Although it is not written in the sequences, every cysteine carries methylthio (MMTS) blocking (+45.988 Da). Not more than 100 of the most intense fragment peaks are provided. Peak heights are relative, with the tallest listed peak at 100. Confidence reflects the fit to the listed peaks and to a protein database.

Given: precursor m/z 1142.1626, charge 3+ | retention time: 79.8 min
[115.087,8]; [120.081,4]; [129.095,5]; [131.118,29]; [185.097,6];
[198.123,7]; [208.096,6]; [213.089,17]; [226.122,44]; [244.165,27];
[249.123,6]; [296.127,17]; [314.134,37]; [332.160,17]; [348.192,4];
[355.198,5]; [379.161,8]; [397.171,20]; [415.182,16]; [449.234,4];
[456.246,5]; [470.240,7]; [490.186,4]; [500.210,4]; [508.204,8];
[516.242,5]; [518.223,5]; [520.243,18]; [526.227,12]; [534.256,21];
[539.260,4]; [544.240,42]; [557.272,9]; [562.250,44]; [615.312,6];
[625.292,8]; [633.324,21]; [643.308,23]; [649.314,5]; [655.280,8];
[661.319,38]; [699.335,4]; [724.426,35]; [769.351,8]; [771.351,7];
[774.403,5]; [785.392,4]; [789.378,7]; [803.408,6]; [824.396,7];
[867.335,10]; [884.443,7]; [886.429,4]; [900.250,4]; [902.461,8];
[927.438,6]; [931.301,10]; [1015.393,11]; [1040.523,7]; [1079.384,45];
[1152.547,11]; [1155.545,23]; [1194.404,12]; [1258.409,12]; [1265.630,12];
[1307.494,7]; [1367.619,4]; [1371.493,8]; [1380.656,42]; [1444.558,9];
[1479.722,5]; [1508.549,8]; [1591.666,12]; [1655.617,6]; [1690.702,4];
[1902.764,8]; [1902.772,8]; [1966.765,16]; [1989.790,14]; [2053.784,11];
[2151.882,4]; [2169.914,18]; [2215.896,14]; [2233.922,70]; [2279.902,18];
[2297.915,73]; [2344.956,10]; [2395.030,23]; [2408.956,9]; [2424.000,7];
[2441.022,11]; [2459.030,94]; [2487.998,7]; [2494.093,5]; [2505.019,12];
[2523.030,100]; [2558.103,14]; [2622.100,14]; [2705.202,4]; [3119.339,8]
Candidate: IQPDTTFVPQPFSPDMFHLDPDMCDMEPK, 60%
Precursor neutral mass: 3423.466 Da
What each peak is:
244.165,y2
1966.765,y16
2053.784,y17
2297.915,y19
2523.030,y21
2622.100,y22
803.408,b7
902.461,b8
355.198,y3-H2O
2279.902,y19-H2O
2408.956,y20-NH3
2505.019,y21-H2O
785.392,b7-H2O
884.443,b8-H2O
296.127,internal-PDT-H2O
314.134,internal-PDT
332.160,internal-PFS
348.192,internal-TFV
415.182,internal-PDTT
470.240,internal-PQPF
544.240,internal-PFSPD
557.272,internal-PQPFS
562.250,internal-PDTTF
661.319,internal-PDTTFV
120.081,F immonium

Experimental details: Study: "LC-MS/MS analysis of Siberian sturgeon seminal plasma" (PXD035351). Derived from Acipenser baerii. The sample: material: seminal plasma; treatment: LH-RH injection. enzyme=trypsin. Run on Orbitrap Exploris 480.